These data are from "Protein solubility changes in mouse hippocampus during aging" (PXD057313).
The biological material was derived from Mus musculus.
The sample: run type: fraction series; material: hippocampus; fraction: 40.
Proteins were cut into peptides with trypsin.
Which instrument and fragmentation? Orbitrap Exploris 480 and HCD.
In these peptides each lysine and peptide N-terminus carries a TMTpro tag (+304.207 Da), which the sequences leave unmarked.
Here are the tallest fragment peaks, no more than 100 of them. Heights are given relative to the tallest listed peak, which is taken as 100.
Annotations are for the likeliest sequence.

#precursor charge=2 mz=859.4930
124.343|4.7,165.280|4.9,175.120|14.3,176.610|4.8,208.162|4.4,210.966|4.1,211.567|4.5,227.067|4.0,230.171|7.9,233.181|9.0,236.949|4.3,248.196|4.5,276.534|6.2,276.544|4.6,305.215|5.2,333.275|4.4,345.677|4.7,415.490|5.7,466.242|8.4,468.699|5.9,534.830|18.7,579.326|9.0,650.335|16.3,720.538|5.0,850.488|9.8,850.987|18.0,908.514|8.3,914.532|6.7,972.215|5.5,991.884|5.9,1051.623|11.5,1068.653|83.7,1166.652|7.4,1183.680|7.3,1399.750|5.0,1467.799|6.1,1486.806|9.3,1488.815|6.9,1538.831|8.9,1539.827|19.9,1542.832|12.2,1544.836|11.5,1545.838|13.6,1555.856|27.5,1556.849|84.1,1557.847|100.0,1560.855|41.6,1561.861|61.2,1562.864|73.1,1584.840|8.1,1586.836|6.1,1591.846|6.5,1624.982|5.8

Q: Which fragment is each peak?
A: 175.120 (y1 +R); 466.242 (y3 +YQ); 579.326 (y4 +I); 1068.653 (y6 +GK); 534.830 (y6²⁺); 1183.680 (y7 +D); 650.335 (b3 +TED); 1051.623 (y6-NH3); 1166.652 (y7-NH3); 850.488 (p-H2O²⁺); 850.987 (p-NH3²⁺); 305.215 (intact tag)

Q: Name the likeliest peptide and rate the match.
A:
#1 TEDGKIYQR (secure)

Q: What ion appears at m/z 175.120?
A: m/z 175.120 is due to y1, that is, the last residue (R), charge 1+.

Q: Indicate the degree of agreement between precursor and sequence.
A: Calculated m/z 859.4901 implies an error of +3.4 ppm.